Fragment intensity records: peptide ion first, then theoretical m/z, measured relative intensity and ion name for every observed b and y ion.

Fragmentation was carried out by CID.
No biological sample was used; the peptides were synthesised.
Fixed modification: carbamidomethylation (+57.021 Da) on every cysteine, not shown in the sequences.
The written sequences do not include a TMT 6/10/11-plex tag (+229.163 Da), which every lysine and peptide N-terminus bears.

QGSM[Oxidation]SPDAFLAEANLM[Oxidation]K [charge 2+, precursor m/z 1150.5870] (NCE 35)
736.350 14 b5
821.475 29 y5
948.429 86 b7
950.518 14 y6
1021.555 29 y7
1134.639 14 y8
1166.535 14 b9
1279.619 14 b10
1350.656 14 b11
1352.745 100 y10
1479.699 29 b12
1550.736 14 b13
1564.824 29 y12

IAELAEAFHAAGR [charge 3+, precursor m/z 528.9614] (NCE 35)
175.119 4 y1
232.140 5 y2
256.140 36 y5++
303.178 24 y3
329.675 21 y6++
343.254 3 b1
365.193 30 y7++
374.215 77 y4
414.291 4 b2
429.714 17 y8++
465.233 12 y9++
511.274 100 y5
521.775 7 y10++
543.334 28 b3
606.335 29 b9++
621.815 6 y12++
641.853 32 b10++
656.418 61 b4
658.342 57 y6
677.372 15 b11++
705.883 12 b12++
727.455 46 b5
729.379 32 y7
856.498 43 b6
858.422 15 y8
927.535 40 b7
929.459 10 y9
1074.603 24 b8

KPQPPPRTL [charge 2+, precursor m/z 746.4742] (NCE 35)
455.300 4 b4++
486.303 2 y4
503.826 2 b5++
583.356 6 y5
587.428 82 b1
630.403 25 b7++
680.409 46 y6
680.927 17 b8++
684.481 4 b2
812.539 43 b3
905.520 100 y8
909.592 3 b4

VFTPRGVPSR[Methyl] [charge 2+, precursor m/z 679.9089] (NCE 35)
265.158 1 y5++
276.167 3 y2
329.239 86 b1
343.209 6 y6++
373.219 45 y3
391.735 12 y7++
415.758 12 b5++
442.259 25 y8++
444.269 13 b6++
472.288 19 y4
476.307 56 b2
493.803 33 b7++
529.309 100 y5
542.329 23 b8++
577.355 94 b3
585.845 82 b9++
674.407 7 b4
685.410 3 y6
782.463 28 y7
830.509 53 b5
883.511 17 y8
887.530 15 b6
986.598 56 b7
1030.579 42 y9
1083.651 5 b8
1170.683 74 b9

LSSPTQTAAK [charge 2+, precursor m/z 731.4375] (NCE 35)
343.254 34 b1
376.276 48 y1
430.286 33 b2
447.313 29 y2
473.282 4 y7++
516.798 3 y8++
517.318 50 b3
518.350 33 y3
560.314 11 y9++
614.371 17 b4
619.398 31 y4
715.419 10 b5
747.456 8 y5
843.477 17 b6
848.504 8 y6
944.525 19 b7
945.557 100 y7
1015.562 20 b8
1032.589 31 y8
1086.599 32 b9
1119.621 60 y9

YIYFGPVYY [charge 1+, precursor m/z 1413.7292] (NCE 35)
393.234 3 b1
506.318 29 b2
541.266 2 y4
598.287 1 y5
669.381 59 b3
745.356 2 y6
816.449 76 b4
873.471 67 b5
908.419 3 y7
970.524 5 b6
1021.503 2 y8
1069.592 73 b7
1232.655 100 b8

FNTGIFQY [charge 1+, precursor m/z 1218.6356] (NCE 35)
377.239 4 b1
491.282 12 b2
592.329 13 b3
649.351 43 b4
762.435 77 b5
842.404 2 y7
909.503 63 b6
1037.562 100 b7

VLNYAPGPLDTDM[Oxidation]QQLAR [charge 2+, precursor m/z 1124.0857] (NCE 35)
329.239 4 b1
442.323 8 b2
556.366 23 b3
615.357 2 y5
719.429 45 b4
729.356 5 y13++
762.393 32 y6
790.466 100 b5
877.420 2 y7
887.519 3 b6
944.540 7 b7
959.970 2 y17++
978.467 29 y8
1093.494 9 y9
1154.677 4 b9
1269.704 33 b10
1303.631 6 y11
1360.653 9 y12
1457.705 84 y13
1485.779 25 b12
1528.742 14 y14
1632.814 1 b13
1691.806 8 y15
1805.849 7 y16
1918.933 4 y17

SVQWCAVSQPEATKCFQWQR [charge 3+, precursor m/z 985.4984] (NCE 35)
317.202 12 b1
416.271 18 b2
489.257 12 y3
544.329 47 b3
617.315 6 y4
641.340 6 y7++
691.864 6 y8++
727.382 59 y9++
730.409 18 b4
764.384 18 y5
840.430 100 y11++
890.439 35 b5
904.459 18 y12++
924.414 24 y6
947.975 47 y13++
961.476 65 b6
997.509 12 y14++
1016.040 12 b14++
1033.028 24 y15++
1060.545 47 b7
1096.056 12 b15++
1113.043 24 y16++
1147.577 24 b8
1169.590 6 b16++
1206.083 53 y17++
1233.619 24 b17++
1270.112 12 y18++
1275.635 24 b9
1281.672 12 y7
1319.646 18 y19++
1326.659 18 b18++
1372.688 6 b10
1382.720 24 y8
1390.688 41 b19++
1453.757 18 y9
1501.731 6 b11
1679.853 35 y11
1894.943 6 y13

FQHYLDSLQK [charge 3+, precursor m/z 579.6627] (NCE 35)
309.213 2 y3++
321.682 18 b3++
376.276 57 y1
377.239 21 b1
403.213 63 b4++
459.755 26 b5++
466.784 2 y6++
504.334 100 y2
505.297 34 b2
517.269 100 b6++
548.316 19 y7++
560.785 69 b7++
616.845 4 y8++
617.418 39 y3
642.356 36 b3
680.875 3 y9++
681.356 48 b9++
704.450 30 y4
805.419 9 b4
819.477 31 y5
918.503 3 b5
932.561 15 y6
1033.530 2 b6
1095.625 1 y7
1120.562 1 b7
1233.646 1 b8

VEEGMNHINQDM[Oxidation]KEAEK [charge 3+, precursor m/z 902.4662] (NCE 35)
376.276 50 y1
458.281 17 b2
576.355 33 y3
587.324 33 b3
605.349 100 y6++
705.398 17 y4
775.386 33 b5
783.914 50 y9++
840.456 33 y10++
889.429 17 b6
1026.488 17 b7
1060.037 33 y14++
1065.522 17 b14++
1124.559 33 y15++
1139.572 33 b8
1165.562 33 b16++
1189.080 33 y16++
1496.700 67 b11